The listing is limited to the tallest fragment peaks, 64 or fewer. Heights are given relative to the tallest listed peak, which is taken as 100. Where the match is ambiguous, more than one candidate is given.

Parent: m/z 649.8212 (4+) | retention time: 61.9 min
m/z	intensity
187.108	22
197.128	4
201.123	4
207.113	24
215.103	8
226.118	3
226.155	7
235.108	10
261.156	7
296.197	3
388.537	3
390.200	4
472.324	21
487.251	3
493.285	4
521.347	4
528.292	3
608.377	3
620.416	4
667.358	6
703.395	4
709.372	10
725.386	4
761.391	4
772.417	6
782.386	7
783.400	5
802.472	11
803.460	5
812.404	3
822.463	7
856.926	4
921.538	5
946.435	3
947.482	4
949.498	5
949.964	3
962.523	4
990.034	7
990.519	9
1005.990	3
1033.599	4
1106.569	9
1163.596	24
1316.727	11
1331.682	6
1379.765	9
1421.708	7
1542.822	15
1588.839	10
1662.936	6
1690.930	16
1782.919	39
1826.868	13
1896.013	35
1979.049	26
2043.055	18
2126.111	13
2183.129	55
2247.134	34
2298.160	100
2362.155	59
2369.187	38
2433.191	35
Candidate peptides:
* YADGFM(ox)IH(cam)SGQPTRDFIDIAIR: unlikely
Precursor neutral mass: 2595.256 Da
Assigned peaks:
187.108	22	?
197.128	4	?
201.123	4	?
207.113	24	a2+
215.103	8	?
226.118	3	?
226.155	7	?
235.108	10	b2+
261.156	7	?
296.197	3	?
388.537	3	?
390.200	4	?
472.324	21	y4+
487.251	3	?
493.285	4	?
521.347	4	?
528.292	3	?
608.377	3	?
620.416	4	?
667.358	6	?
703.395	4	?
709.372	10	?
725.386	4	?
761.391	4	?
772.417	6	?
782.386	7	?
783.400	5	?
802.472	11	?
803.460	5	?
812.404	3	?
822.463	7	?
856.926	4	?
921.538	5	?
946.435	3	?
947.482	4	?
949.498	5	?
949.964	3	?
962.523	4	y8+
990.034	7	?
990.519	9	?
1005.990	3	?
1033.599	4	?
1106.569	9	?
1163.596	24	?
1316.727	11	y11+
1331.682	6	?
1379.765	9	?
1421.708	7	?
1542.822	15	?
1588.839	10	y14+
1662.936	6	?
1690.930	16	?
1782.919	39	y15+
1826.868	13	?
1896.013	35	y16+
1979.049	26	y17-CH4SO+
2043.055	18	y17+
2126.111	13	y18-CH4SO+
2183.129	55	y19-CH4SO+
2247.134	34	y19+
2298.160	100	y20-CH4SO+
2362.155	59	y20+
2369.187	38	y21-CH4SO+
2433.191	35	y21+

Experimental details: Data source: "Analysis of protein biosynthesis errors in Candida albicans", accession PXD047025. The sample derives from Candida albicans. Experimental condition: strain: T0; genotype: wild type; material: cells; medium: YPD; time: exponential phase (OD 1.0-1.5). Proteins were proteolysed with trypsin. What were the spectra measured on? Q Exactive.